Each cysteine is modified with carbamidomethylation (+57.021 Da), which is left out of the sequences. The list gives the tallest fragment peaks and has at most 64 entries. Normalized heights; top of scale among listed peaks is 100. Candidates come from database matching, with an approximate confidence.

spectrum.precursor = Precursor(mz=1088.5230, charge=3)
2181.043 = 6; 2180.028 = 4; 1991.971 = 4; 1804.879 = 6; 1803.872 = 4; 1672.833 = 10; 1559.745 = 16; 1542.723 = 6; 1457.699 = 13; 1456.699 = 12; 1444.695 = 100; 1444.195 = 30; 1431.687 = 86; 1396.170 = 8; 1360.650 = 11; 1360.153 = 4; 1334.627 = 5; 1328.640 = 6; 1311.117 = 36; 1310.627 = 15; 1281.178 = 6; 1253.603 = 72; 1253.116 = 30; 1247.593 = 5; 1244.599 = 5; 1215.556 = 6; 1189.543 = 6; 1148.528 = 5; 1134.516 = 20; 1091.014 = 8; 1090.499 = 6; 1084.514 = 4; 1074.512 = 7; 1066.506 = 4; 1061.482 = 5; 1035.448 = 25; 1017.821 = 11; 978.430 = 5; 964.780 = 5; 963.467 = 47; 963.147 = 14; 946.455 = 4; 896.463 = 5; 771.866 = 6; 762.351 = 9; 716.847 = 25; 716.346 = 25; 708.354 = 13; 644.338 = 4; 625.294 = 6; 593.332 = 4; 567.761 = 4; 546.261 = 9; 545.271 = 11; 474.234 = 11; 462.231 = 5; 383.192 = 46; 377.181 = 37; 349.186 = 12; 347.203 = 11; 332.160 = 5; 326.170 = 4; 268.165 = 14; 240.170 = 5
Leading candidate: (carb)-GIYPAVDPLDSTSTMLQPSIVGSEHYDTAR (medium, 80%)
Measured neutral mass: 3262.547 Da
Interpreted peaks:
y3 347.203
y4 462.231
y5 625.294
y6 762.351
y8 978.430
y9 1035.448
y10 1134.516
y10++ 567.761
y11 1247.593
y12 1334.627
y13 1431.687
y13++ 716.346
y14 1559.745
y15 1672.833
y16 1803.872
y20 2180.028
y24++ 1310.627
y25++ 1360.153
y27++ 1444.195
b3 377.181
b4 474.234
b5 545.271
b6 644.338
y14-NH3 1542.723
y14-NH3++ 771.866
y23-NH3++ 1244.599
b25-H2O++ 1311.117
a3 349.186
internal-PAV 268.165
internal-DPL 326.170
internal-YPA 332.160
internal-PAVD 383.192
internal-PAVDPL 593.332
y13++ isotope 716.847
y25++ isotope 1360.650
y27++ isotope 1444.695
y16 isotope 1804.879
y20 isotope 2181.043

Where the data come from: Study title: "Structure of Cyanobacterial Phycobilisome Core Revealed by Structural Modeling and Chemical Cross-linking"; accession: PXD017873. The sample derives from Synechocystis sp. PCC 6803 substr. GT-S. The sample: treatment: BS3 chemical cross-linking. The proteins underwent trypsin digestion. MS/MS acquired on Q Exactive HF.